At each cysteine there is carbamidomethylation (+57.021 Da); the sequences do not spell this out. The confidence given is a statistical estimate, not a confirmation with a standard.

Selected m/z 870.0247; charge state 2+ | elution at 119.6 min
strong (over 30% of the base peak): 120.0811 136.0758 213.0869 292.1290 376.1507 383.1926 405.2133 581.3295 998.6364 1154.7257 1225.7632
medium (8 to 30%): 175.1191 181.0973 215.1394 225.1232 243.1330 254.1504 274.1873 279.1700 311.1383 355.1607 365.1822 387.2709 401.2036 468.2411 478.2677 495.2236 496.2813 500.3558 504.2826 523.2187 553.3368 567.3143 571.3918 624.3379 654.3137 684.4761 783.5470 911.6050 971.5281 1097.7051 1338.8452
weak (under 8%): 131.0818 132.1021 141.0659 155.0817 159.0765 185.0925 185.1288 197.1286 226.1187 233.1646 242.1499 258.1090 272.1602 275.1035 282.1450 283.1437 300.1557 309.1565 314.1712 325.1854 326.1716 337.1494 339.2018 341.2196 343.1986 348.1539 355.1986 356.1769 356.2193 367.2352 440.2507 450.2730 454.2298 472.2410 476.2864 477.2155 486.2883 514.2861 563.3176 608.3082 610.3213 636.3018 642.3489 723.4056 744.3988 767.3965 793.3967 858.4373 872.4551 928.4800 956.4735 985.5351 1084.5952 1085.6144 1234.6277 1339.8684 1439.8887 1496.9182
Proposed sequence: ELGTLAGVSQVLALLVR
Est. probability: 99%
Could also be: none found
Modifications: none; Elemental formula: C78H139N21O23; Precursor mass error: -0.2 ppm; Bonds covered: 15 of 16; Residues the ladder does not order: E1-L2
Ion assignments: y1 175.1191, y2 274.1873, y3 387.2709, y4 500.3558, y5 571.3918, y6 684.4761, y7 783.5470, y8 911.6050, y9 998.6364, y10 1097.7051, y11 1154.7257, y12 1225.7632, y13 1338.8452, y14 1439.8887, y15 1496.9182, b2 243.1330, b3 300.1557, b4 401.2036, b5 514.2861, b7 642.3489, b2-H2O 225.1232, b3-H2O 282.1450, b4-H2O 383.1926, b5-H2O 496.2813, b6-H2O 567.3143, b7-H2O 624.3379, b8-H2O 723.4056, a2 215.1394, a3 272.1602, int(GT-CO) 131.0818, int(GT-H2O) 141.0659, int(GT) 159.0765, int(LA) 185.1288, int(LAG) 242.1499, int(QVL) 341.2196, int(GTLA) 343.1986

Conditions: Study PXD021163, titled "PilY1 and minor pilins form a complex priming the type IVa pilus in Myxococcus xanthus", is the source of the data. organism=Myxococcus xanthus DK 1622. Sample conditions: strain: DK1622 derivative. The proteins were cleaved with trypsin. The spectra were recorded on Q Exactive.